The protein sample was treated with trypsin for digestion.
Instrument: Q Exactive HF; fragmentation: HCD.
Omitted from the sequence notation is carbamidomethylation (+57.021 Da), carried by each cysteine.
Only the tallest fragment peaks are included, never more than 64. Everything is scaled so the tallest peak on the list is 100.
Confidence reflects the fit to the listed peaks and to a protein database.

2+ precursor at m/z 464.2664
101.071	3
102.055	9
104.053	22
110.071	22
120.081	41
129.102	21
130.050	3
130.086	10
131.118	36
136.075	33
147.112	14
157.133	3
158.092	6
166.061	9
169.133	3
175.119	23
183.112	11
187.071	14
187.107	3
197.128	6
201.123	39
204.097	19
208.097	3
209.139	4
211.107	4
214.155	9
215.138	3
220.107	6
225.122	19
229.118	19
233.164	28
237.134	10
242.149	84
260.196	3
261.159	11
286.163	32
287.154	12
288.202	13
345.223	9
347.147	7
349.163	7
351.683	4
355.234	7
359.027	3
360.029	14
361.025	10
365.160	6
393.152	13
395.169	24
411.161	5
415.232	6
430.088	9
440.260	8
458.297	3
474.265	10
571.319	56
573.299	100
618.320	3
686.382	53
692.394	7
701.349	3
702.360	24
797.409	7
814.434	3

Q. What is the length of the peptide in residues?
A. Length: 8 residues.

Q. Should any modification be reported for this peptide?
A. No, there is none to report.

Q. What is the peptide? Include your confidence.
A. LQLPATER (prob. 0.90)

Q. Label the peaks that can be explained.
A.
y1 +R: 175.12
y5: 573.30
y5^2: 287.15
y6 +L: 686.38
y7 +Q: 814.43
b2 +LQ: 242.15
b3 +L: 355.23
y1-17: 158.09
y7-17: 797.41
b2-17: 225.12
a2: 214.16
Imm-Q: 101.07
Imm-E: 102.06

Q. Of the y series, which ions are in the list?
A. y1, y5, y6 and y7.

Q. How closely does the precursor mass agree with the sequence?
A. m/z calculated: 464.2665. Resulting error: -0.3 ppm.

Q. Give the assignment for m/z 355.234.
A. m/z 355.234 is due to b3, that is, the first 3 residues (LQL), charge 1+.